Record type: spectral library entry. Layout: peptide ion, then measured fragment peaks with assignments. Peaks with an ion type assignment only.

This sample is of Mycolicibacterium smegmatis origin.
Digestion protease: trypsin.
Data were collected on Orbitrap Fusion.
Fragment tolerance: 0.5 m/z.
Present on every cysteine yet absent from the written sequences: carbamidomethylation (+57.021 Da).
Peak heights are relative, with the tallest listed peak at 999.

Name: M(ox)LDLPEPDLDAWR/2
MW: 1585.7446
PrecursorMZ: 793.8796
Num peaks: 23
157.07 69 y1-H2O
158.07 77 y1-NH3
159.04 93 Imm-W
175.20 225 y1
233.13 392 a2
261.11 887 b2
344.17 149 y2-NH3
358.16 122 b3-H2O
376.20 978 b3
377.11 94 b3 13C
432.28 282 y3
461.20 116 a4
489.25 160 b4
660.29 256 y5
661.23 82 y5 13C
872.47 587 y7
873.36 113 y7 13C
1098.53 999 y9
1099.61 519 y9 13C
1211.69 147 y10
1212.72 57 y10 13C
1326.71 98 y11
1327.71 87 y11 13C
Confidence: 99%

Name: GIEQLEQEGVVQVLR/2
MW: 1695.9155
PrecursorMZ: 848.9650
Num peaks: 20
143.17 704 a2
171.18 486 b2
175.13 551 y1
288.18 342 y2
300.31 229 b3
387.29 322 y3
428.24 199 b4
515.42 388 y4
541.26 178 b5
614.55 741 y5
615.42 183 y5 13C
770.51 999 y7
771.49 331 y7 13C
899.62 396 y8
900.58 242 y8 13C
1010.64 123 y9-NH3
1027.67 497 y9
1156.67 778 y10
1157.67 714 y10 13C
1269.75 298 y11
Confidence: 99%

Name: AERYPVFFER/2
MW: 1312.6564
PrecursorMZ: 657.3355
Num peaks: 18
120.21 162 Imm-F
136.15 177 Imm-Y
175.09 999 y1
329.20 136 a3
340.16 164 b3-NH3
357.17 357 b3
557.43 440 y8++
598.27 162 y4
716.43 170 b6
717.35 80 b6 13C
794.48 630 y6
795.46 262 y6 13C
846.59 60 b7-NH3
863.49 181 b7
864.64 123 b7 13C
957.56 429 y7
1139.60 282 b9
1140.65 62 b9 13C
Confidence: 99%

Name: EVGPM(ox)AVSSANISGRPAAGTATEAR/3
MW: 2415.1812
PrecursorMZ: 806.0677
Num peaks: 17
175.17 80 y1
201.12 62 a2
211.14 38 b2-H2O
246.14 79 y2
365.26 33 b4-H2O
512.24 106 b5-H2O
513.27 27 b5-H2O 13C
579.61 30 y12++
583.33 64 b6-H2O
711.32 101 y22+++
772.12 125 y16++
815.60 200 y17++
859.18 999 y18++
908.80 435 y19++
944.01 254 y20++
1017.80 49 y21++
1094.82 53 y23++
Confidence: 99%

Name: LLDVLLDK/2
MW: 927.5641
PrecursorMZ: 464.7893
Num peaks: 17
129.11 181 y1-H2O
147.09 257 y1
199.19 999 a2
209.08 46 b2-H2O
227.09 257 b2
244.12 118 y2-H2O
262.13 454 y2
342.15 379 b3
375.15 370 y3
441.29 133 b4
488.33 216 y4
587.37 118 y5
588.23 41 y5 13C
702.39 492 y6
703.36 91 y6 13C
815.43 196 y7
816.49 71 y7 13C
Confidence: 99%

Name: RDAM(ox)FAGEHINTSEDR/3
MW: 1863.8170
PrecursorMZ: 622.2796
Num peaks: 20
120.19 50 Imm-F
129.17 241 a1
175.16 662 y1
273.23 100 y2-NH3
290.21 306 y2
486.34 392 y8++
516.22 402 b9++
607.43 276 y5
680.52 125 b12++
704.37 170 y6-NH3
708.41 157 b6
721.32 999 y6
722.41 361 y6 13C
765.61 191 b7
797.69 132 y14++
834.48 728 y7
835.30 305 y7 13C
894.51 667 b8
895.45 230 b8 13C
971.60 76 y8
Confidence: 99%